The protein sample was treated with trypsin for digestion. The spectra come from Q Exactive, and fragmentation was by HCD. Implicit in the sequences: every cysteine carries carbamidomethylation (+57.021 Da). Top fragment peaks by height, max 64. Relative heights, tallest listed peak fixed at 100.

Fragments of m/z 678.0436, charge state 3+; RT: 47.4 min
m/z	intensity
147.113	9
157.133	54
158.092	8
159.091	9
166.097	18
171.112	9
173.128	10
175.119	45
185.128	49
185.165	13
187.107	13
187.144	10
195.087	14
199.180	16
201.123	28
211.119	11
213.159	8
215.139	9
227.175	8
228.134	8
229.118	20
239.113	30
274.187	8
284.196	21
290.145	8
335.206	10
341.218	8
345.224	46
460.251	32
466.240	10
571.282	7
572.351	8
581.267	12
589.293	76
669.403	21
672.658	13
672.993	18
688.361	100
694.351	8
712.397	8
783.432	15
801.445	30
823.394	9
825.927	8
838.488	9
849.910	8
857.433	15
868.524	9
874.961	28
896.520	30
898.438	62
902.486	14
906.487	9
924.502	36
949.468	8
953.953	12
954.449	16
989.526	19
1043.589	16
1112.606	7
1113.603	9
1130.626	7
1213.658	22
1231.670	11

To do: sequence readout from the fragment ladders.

Precursor record: m/z 678.0436 | charge 3+ | neutral mass 2031.109 Da.

y ions: C-terminus first, starting mass water plus a proton (19.018):
y1 175.119: +156.101 = R
y2 274.187: +99.068 = V
y3 345.224: +71.037 = A
y4 460.251: +115.027 = D
y5 589.293: +129.042 = E
y6 688.361: +99.068 = V
y7 801.445: +113.084 = L/I
y8 902.486: +101.041 = T
y9 989.526: +87.040 = S
From the end of the y ladder to the whole peptide (MH+): 1042.59 = an unread stretch

b series (read from the N-terminus; start 1.007, a proton):
b2 185.128: +184.121 = a gap that could be A + L/I
b3 284.196: +99.068 = V
b 783.432: +499.236 = an unread stretch
b 896.520: +113.088 = L/I
b 1043.589: +147.069 = F
b 1130.626: +87.037 = S
b 1231.670: +101.044 = T

Reading, N- to C-terminus: <gap 184.121>V<gap 499.236>LFSTLVEDAVR (unresolved stretches are given as masses). L stands for leucine or isoleucine, which have the same mass.

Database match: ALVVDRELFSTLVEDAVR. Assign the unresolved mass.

Gap 184.121 -> AL (184.121)
Gap 499.236 -> VDRE (499.239)
Calculated mass 2031.100 Da; observed 2031.109 Da.

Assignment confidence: 99%
Identified fragments: 688.361 -> y6; 589.293 -> y5; 157.133 -> a2; 185.128 -> b2; 345.224 -> y3; 175.119 -> y1; 924.502 -> y16 2+; 460.251 -> y4; 801.445 -> y7; 896.520 -> b8; 201.123 -> internal VE-CO; 874.961 -> y15 2+; 1213.658 -> b11-H2O; 284.196 -> b3; 229.118 -> internal VE; 989.526 -> y9; 1043.589 -> b9; 783.432 -> b7; 902.486 -> y8; 185.165 -> internal LV-CO; 1231.670 -> b11; 187.144 -> internal TL-CO; 215.139 -> internal TL; 868.524 -> a8; 171.112 -> internal AV; 1113.603 -> b10-NH3; 158.092 -> y1-NH3; 213.159 -> internal LV; 274.187 -> y2; 571.282 -> y5-H2O; 1130.626 -> b10; 1112.606 -> b10-H2O